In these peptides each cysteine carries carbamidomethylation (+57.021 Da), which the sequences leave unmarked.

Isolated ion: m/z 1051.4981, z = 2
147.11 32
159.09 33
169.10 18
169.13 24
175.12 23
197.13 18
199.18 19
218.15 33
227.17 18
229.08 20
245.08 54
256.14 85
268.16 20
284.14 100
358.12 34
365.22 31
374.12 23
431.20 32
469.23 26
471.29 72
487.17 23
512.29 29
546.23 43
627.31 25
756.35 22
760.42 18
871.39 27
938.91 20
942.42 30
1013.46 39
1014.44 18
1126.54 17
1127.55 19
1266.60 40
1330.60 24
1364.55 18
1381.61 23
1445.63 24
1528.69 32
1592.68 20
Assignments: 147.11 y1, 159.09 imm(W), 199.18 a2, 218.15 y2, 227.17 b2, 365.22 y3, 431.20 internal PWF, 512.29 y4, 546.23 internal PWFD, 627.31 y5, 756.35 y6, 871.39 y7, 942.42 y8, 1013.46 y9, 1126.54 y10, 1127.55 y10 13C, 1266.60 y12-CH4SO, 1330.60 y12, 1445.63 y13, 1528.69 y14-CH4SO, 1592.68 y14
Proposed sequence: LLPWFDGM[+15.9949]LAADEDFFAK
Certainty: 0.99
Next best: n/a
Formula: C100H140N20O28S
Monoisotopic mass: 2100.9867 Da
Precursor error: -2.4 ppm
Explained intensity: 48%
Backbone bonds with an ion: 14 of 17
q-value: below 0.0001
Organism: Phaeodactylum tricornutum
Observed mass: 2100.982 Da

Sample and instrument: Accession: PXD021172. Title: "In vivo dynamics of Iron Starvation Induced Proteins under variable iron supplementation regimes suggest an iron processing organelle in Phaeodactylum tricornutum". Sample from Phaeodactylum tricornutum. Recorded for this sample: material: cells. Proteolysis was carried out with trypsin. The mass spectrometer was Q Exactive Plus.